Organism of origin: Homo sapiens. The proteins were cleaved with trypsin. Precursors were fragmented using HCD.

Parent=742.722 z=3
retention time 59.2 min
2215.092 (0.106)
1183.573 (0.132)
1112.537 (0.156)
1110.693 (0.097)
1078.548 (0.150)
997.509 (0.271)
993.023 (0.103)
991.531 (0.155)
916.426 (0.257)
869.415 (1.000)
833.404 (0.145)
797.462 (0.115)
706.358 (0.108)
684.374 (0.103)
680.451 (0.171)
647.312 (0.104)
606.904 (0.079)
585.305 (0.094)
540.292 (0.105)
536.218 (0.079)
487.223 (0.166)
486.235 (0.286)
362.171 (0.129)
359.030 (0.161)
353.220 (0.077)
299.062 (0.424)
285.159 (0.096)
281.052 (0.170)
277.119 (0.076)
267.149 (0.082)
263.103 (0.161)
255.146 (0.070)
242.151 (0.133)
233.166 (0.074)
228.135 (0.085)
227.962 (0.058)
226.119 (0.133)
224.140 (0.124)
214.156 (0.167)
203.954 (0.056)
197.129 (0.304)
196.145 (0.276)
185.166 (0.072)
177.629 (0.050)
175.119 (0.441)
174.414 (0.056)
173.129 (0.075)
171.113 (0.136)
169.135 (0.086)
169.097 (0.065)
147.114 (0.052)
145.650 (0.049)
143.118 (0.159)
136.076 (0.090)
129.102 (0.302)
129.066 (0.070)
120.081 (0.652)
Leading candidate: QLFDVVIVQ[+0.9840]ADKPSFFTDR
Estimated probability: 0.85
Chemical formula: C103H156N24O31; Intensity explained: 45%; Bonds covered: 6 of 18; Protein: 5'-nucleotidase domain-containing protein 2 (NT5DC2, Q9H857); Organism: Homo sapiens; Observed mass: 2225.144 Da
Fragment annotation: 175.119 -> y1, 869.415 -> y7, 997.509 -> y8, 1112.537 -> y9, 1183.573 -> y10, 242.151 -> b2, 224.140 -> b2-H2O, 486.235 -> b4-H2O, 487.223 -> b4-NH3, 585.305 -> b5-H2O, 684.374 -> b6-H2O, 797.462 -> b7-H2O, 214.156 -> a2, 263.103 -> internal-FD, 362.171 -> internal-FDV, 120.081 -> imm. F